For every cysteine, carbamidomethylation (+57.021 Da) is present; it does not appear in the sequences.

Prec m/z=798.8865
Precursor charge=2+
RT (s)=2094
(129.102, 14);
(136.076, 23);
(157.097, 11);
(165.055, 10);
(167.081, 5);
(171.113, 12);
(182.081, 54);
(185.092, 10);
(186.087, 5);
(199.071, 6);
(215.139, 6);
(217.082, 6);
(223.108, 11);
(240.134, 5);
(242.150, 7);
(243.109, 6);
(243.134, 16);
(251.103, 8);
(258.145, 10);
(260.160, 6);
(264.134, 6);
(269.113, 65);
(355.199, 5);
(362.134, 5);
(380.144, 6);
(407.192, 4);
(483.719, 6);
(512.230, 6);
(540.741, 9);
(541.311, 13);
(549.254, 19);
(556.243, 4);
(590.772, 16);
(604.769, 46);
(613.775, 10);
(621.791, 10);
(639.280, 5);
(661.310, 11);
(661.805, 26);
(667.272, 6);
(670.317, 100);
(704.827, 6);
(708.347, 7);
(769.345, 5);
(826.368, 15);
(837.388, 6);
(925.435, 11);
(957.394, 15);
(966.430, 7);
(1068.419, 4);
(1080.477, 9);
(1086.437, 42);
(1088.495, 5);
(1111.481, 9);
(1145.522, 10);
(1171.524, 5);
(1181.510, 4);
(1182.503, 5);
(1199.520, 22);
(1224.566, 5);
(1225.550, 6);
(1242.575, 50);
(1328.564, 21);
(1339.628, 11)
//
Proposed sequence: IGSPPGYVGHEEGGQL
Conf.: firm
Alternative assignments: none
PTMs: none
Calculated mass: 1595.7580 Da
Error: +0.3 ppm
Backbone bonds with an ion: 9 of 15
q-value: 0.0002
Precursor neutral mass: 1595.758 Da
Stretches of unproven order: I1-G2, H10-G14, Q15-L16
Labelled peaks: 136.08 Y immonium, 171.11 b2, 240.13 b3-H2O, 242.15 y2-H2O, 243.11 int(GGQ), 243.13 y2-NH3, 258.15 b3, 260.16 y2, 355.20 b4, 621.79 y12++, 661.31 y13-H2O++, 661.81 y13-NH3++, 670.32 y13++, 704.83 y14-H2O++, 769.35 y7, 826.37 y8, 925.44 y9, 1088.50 y10, 1145.52 y11, 1224.57 y12-H2O, 1225.55 y12-NH3, 1242.58 y12, 1339.63 y13
Probably co-isolated: KYDYNSGEELESY, charge 2, m/z 798.84; its peaks: 182.08 y1, 269.11 y2, 407.19 b3, 957.39 b8, 1086.44 b9, 1199.52 b10, 1328.56 b11

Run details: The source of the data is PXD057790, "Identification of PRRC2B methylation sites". The origin of the sample is Homo sapiens. Recorded for this sample: strain: HEK 293T; extract: chymotrypsin digest. Peptides were produced with chymotrypsin as the protease. MS/MS on Q Exactive, fragmentation by HCD.